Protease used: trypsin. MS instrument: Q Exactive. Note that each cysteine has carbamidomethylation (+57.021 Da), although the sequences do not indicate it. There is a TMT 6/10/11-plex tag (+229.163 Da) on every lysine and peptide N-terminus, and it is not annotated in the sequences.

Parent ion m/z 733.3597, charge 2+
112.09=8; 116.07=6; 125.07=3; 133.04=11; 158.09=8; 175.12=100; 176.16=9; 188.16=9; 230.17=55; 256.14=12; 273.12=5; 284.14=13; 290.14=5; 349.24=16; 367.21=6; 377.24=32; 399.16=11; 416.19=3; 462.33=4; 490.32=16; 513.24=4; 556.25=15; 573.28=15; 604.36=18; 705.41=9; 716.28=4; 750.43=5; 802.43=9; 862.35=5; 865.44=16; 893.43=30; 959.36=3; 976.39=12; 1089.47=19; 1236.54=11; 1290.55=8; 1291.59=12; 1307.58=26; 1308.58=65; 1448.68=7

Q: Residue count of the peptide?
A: Its length is 9 residues.

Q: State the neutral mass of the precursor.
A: 1464.705 Da. Working: subtract the proton mass 1.00728 from the m/z, then multiply by 2.

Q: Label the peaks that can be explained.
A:
- 175.12: y1 +R
- 290.14: y2 +D
- 573.28: y4 +PW
- 862.35: y6 +EC
- 976.39: y7 +N
- 1089.47: y8 +L
- 377.24: b1 +F
- 490.32: b2 +L
- 604.36: b3 +N
- 893.43: b5 +EC
- 1291.59: b8 +PWD
- 158.09: y1-NH3
- 273.12: y2-NH3
- 556.25: y4-NH3
- 716.28: y5-NH3
- 959.36: y7-NH3
- 349.24: a1
- 462.33: a2
- 865.44: a5
- 256.14: internal PW-CO
- 284.14: internal PW
- 399.16: internal PWD
- 112.09: immonium R-NH3
- 133.04: immonium C(cam)
- 230.17: tag ion

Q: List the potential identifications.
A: FLNECPWDR, 99%

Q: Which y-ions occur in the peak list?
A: y1, y2, y4, y6, y7 and y8.

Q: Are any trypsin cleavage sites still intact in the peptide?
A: Count: 0.

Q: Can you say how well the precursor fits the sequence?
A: Theory gives m/z 733.3584; the error is then +1.8 ppm.